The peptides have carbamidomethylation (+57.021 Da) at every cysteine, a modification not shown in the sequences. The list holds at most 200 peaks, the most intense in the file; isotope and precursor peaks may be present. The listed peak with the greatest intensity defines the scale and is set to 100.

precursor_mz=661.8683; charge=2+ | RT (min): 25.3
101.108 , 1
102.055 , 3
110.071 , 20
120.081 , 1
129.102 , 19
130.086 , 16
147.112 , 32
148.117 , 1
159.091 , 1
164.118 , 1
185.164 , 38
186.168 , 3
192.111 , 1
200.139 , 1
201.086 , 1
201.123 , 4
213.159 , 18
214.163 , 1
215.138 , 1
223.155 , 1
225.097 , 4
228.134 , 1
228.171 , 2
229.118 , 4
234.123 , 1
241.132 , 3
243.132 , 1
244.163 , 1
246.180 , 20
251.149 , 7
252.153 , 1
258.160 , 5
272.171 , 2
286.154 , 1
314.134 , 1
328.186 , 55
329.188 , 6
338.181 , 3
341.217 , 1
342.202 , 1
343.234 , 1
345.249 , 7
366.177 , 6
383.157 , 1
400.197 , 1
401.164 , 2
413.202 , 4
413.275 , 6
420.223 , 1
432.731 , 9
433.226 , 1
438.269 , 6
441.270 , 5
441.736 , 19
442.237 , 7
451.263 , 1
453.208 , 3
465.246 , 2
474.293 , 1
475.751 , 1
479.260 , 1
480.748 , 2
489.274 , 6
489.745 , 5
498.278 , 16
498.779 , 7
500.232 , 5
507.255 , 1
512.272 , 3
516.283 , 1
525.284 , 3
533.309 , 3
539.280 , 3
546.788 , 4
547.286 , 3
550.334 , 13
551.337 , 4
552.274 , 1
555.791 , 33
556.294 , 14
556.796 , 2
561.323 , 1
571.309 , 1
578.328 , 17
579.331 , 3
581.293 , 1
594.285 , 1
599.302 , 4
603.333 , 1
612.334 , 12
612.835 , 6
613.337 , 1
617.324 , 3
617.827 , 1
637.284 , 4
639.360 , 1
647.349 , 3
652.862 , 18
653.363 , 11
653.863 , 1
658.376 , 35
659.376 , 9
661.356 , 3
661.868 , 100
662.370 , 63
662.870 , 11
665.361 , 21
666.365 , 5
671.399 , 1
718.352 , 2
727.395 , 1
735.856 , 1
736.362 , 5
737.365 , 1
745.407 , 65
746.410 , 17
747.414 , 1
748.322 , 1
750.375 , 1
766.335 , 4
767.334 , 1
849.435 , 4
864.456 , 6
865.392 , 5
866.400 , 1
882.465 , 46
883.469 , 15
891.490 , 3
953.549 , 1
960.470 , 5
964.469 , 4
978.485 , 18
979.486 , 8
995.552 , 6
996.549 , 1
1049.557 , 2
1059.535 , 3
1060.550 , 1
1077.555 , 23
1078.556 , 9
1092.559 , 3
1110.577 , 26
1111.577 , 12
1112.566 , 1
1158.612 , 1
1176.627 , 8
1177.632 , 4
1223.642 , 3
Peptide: VIDLHSPSEVVK
Certainty: 99%
Modified residues: none | Molecular formula: C59H99N15O19 | Mass error: -1.6 ppm | Matched intensity: 90% | Cleavages seen: 11 of 11 | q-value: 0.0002
Peak assignments:
ion	m/z
prec^2	661.868
y7	745.407
prec^2 iso1	662.370
b3	328.186
y8	882.465
a2	185.164
y6	658.376
y10^2	555.791
y1	147.112
y10	1110.577
b10	1077.555
b6	665.361
immonium H	110.071
y2	246.180
y8^2	441.736
y1-18	129.102
b9	978.485
prec-18^2	652.862
b2	213.159
b5	578.328
y7 iso1	746.410
y1-17	130.086
y9^2	498.278
y8 iso1	883.469
y10^2 iso1	556.294
a5	550.334
y10 iso1	1111.577
y11^2	612.334
prec^2 iso2	662.870
prec-18^2 iso1	653.363
y6 iso1	659.376
b10 iso1	1078.556
y8-18^2	432.731
b11	1176.627
b9 iso1	979.486
y9^2 iso1	498.779
internal LH	251.149
y3	345.249
y8^2 iso1	442.237
b3 iso1	329.188
y9-18^2	489.274
y11^2 iso1	612.835
a4	413.275
internal DLH	366.177
y8-18	864.456
y9	995.552
b6 iso1	666.365
b9^2	489.745
b9-18	960.470
b4	441.270
y10-18^2	546.788
b11 iso1	1177.632
internal HS	225.097
internal ID-28	201.123
internal PSEV	413.202
internal ID	229.118
a5 iso1	551.337
b6-18	647.349
internal LHS	338.181
b10-18	1059.535
y10-18^2 iso1	547.286
b5 iso1	579.331
b10^2	539.280
internal DLHS	453.208
y10-18	1092.559
immonium E	102.055
internal PSEVV	512.272
a2 iso1	186.168
y2-18	228.171
internal SPSE	401.164
y10^2 iso2	556.796
a10	1049.557
y1 iso1	148.117
y11^2 iso2	613.337
prec-18^2 iso2	653.863
y8-17^2	433.226
y7-18	727.395
internal IDLH	479.260
y11-18^2	603.333
y9 iso1	996.549
internal LH-28	223.155
y5	561.323
y4	474.293
internal IDL	342.202
internal PSE	314.134
b11-18	1158.612
y7 iso2	747.414
immonium K	101.108
b2 iso1	214.163
internal LH iso1	252.153

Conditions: The protease here was trypsin. Instrument for these spectra: Q Exactive Plus.